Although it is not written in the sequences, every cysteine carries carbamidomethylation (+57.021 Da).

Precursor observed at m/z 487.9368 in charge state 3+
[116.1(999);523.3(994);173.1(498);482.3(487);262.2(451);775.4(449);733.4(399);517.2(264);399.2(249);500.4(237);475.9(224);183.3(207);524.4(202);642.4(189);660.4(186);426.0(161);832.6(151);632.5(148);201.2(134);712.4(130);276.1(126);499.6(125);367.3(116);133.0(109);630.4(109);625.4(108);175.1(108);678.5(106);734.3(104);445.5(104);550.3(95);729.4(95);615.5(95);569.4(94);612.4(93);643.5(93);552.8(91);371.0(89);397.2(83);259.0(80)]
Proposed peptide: NGPFTLVPLPGGHR
Match confidence: 90%
Formula: C67H104N20O17 | Calculated monoisotopic mass: 1460.7888 Da | Mass error: -0.2 ppm | Intensity explained: 41% | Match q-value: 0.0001 | Neutral mass: 1460.789 Da
Peak identities:
175.1  y1+
523.3  y5+
262.2  y5++
733.4  y7+
367.3  y7++
832.6  y8+
517.2  b5+
630.4  b6+
729.4  b7+
612.4  b6-H2O+
482.3  parent-H2O+++
524.4  y5+ isotope
734.3  y7+ isotope

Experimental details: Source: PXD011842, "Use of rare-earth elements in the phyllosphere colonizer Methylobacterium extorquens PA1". The biological material was derived from Methylorubrum extorquens PA1. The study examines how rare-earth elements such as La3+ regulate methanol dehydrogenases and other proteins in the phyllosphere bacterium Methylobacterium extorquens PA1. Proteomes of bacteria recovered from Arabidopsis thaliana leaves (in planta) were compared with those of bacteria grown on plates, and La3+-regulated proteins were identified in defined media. Sample details: strain: PA1; material: bacterial cells; setting: in planta (Arabidopsis thaliana phyllosphere). The peptides result from digestion with trypsin. Recorded with HCD fragmentation (instrument: Orbitrap Fusion). Fragment masses are of low resolution, good to about 0.5 m/z.